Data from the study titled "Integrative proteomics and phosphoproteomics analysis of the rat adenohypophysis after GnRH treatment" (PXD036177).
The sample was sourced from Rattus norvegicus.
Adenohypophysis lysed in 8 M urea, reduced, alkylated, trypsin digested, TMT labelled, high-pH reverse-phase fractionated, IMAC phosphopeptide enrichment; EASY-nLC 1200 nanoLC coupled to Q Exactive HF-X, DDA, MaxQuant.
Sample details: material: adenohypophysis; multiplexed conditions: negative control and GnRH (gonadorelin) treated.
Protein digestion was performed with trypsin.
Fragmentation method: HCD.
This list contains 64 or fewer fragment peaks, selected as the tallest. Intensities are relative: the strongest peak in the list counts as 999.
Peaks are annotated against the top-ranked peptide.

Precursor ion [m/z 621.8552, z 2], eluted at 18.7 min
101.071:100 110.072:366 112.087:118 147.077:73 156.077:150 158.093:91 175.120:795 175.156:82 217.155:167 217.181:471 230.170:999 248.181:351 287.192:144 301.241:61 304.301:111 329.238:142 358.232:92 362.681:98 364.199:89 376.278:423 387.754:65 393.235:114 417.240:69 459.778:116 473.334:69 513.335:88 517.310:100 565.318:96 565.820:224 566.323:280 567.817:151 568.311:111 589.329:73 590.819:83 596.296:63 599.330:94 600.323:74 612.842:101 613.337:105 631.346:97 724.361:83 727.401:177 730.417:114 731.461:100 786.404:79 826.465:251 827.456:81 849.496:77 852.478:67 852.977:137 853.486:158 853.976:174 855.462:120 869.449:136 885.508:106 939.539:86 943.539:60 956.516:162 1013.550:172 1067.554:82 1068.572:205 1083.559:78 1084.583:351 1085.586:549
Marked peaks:
| m/z | ion |
|---|---|
| 101.07 | immonium Q |
| 112.09 | immonium R-NH3 |
| 158.09 | y1-NH3 |
| 175.12 | y1 |
| 230.17 | whole tag |
| 287.19 | b1 |
| 417.24 | y3 |
| 599.33 | b4 |
| 612.84 | precursor-H2O++ |
| 613.34 | precursor-NH3++ |
| 727.40 | b5 |
| 826.47 | b6 |
| 939.54 | b7 |
| 956.52 | y8 |
| 1068.57 | b8 |
Top candidate: (tmt)-GPQSQVLER, probability 98%
PTMs: a TMT 6/10/11-plex tag on the N-terminus; Formula: C50[13C]4H92N15[15N]O17; Precursor mass error: +2.2 ppm; Backbone bonds with an ion: 6 of 8; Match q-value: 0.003; Source protein: Protein prune homolog 2 (rCG_47433, A6I0J1); Taxon: Rattus norvegicus; Precursor neutral mass: 1241.696 Da; Residues whose order the peaks leave open: P2-S4